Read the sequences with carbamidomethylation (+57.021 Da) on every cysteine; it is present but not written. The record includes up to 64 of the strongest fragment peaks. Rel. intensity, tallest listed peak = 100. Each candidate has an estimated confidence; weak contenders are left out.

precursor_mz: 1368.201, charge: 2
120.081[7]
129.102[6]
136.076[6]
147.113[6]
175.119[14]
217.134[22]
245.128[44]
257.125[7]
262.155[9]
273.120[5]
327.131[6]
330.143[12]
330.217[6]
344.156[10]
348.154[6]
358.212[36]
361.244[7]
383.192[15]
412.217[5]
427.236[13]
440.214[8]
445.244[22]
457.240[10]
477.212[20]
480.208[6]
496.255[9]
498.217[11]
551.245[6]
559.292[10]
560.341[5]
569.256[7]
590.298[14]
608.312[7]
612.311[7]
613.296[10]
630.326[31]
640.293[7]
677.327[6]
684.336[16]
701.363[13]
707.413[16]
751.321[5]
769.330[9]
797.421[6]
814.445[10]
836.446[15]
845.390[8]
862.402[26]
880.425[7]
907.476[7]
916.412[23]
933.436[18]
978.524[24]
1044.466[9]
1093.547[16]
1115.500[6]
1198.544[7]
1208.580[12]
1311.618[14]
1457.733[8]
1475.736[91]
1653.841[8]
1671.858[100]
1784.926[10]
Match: SYPFLSNAALPVPGIDDAAEFQATIK (confidence 0.99)
Monoisotopic mass: 2734.3854 Da; Explained intensity: 72%; Cleavages seen: 15 of 25; Order not fixed by the main ion series: S1-P3, F4-L5, S6-A8, P11-V12, P13-I15, Q22-A23, T24-I25
Fragment annotation:
120.081[7] imm. F
129.102[6] y(1)-H2O
136.076[6] imm. Y
147.113[6] y(1)
175.119[14] unknown
217.134[22] int. PF-CO
245.128[44] int. PF
257.125[7] int. NAA
262.155[9] unknown
273.120[5] int. SNA
327.131[6] unknown
330.143[12] b(3)-H2O
330.217[6] unknown
344.156[10] int. SNAA
348.154[6] b(3)
358.212[36] int. PFL
361.244[7] y(3)
383.192[15] int. PGID
412.217[5] unknown
427.236[13] unknown
440.214[8] unknown
445.244[22] int. PFLS
457.240[10] unknown
477.212[20] b(4)-H2O
480.208[6] unknown
496.255[9] unknown
498.217[11] int. PGIDD
551.245[6] unknown
559.292[10] unknown
560.341[5] y(5)
569.256[7] int. PGIDDA
590.298[14] b(5)-H2O
608.312[7] b(5)
612.311[7] unknown
613.296[10] unknown
630.326[31] int. PFLSNA
640.293[7] unknown
677.327[6] b(6)-H2O
684.336[16] unknown
701.363[13] unknown
707.413[16] y(6)
751.321[5] unknown
769.330[9] unknown
797.421[6] unknown
814.445[10] unknown
836.446[15] y(7)
845.390[8] unknown
862.402[26] b(8)-H2O
880.425[7] b(8)
907.476[7] y(8)
916.412[23] unknown
933.436[18] b(9)-H2O
978.524[24] y(9)
1044.466[9] unknown
1093.547[16] y(10)
1115.500[6] unknown
1198.544[7] unknown
1208.580[12] y(11)
1311.618[14] unknown
1457.733[8] y(14)-H2O
1475.736[91] y(14)
1653.841[8] y(16)-H2O
1671.858[100] y(16)
1784.926[10] y(17)

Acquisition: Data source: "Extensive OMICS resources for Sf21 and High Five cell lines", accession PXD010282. Organisms in this study: Spodoptera frugiperda and Trichoplusia ni. Sample conditions: strain: Sf21; material: cells; extract: tryptic peptides, high pH reversed-phase prefractionated; method: MaxQuant Andromeda peak list, HCD FTMS. Proteolysis: trypsin. Note that fragments of known charge are reported as if singly charged.